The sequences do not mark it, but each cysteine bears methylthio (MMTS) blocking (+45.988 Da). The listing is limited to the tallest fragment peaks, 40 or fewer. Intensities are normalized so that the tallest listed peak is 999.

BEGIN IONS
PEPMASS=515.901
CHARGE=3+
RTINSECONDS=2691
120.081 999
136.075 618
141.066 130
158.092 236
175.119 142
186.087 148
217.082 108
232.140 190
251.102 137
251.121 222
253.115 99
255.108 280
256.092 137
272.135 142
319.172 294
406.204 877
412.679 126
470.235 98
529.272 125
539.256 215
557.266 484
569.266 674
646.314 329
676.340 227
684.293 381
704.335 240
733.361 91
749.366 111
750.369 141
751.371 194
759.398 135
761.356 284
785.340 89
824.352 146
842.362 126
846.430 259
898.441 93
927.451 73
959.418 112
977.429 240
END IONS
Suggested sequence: DRPTSFGTDYSSGR
Conf.: very high, 99%
Elemental formula: C64H96N20O25
Theoretical neutral mass: 1544.6855 Da
Intensity explained: 79%
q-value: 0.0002
Labelled peaks: y(1)+ = 175.12, y(2)+ = 232.14, y(3)+ = 319.17, y(4)+ = 406.20, y(5)+ = 569.27, y(6)+ = 684.29, y(7)+ = 785.34, y(8)+ = 842.36, b(2)+ = 272.14, b(4)+ = 470.24, b(5)+ = 557.27, b(6)+ = 704.34, b(7)+ = 761.36, b(9)+ = 977.43, y(1)-NH3+ = 158.09, y(8)-H2O+ = 824.35, y(8)-H2O++ = 412.68, b(2)-NH3+ = 255.11, b(5)-H2O+ = 539.26, b(9)-H2O+ = 959.42, a(5)+ = 529.27, a(6)+ = 676.34, a(7)+ = 733.36, internal TD = 217.08, internal YS = 251.10, imm(F) = 120.08, imm(Y) = 136.08

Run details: The sample analysed here came from Marchantia polymorpha. The peptides come from proteins digested with trypsin. Tandem mass spectra were obtained on Orbitrap Exploris 480 by means of HCD fragmentation.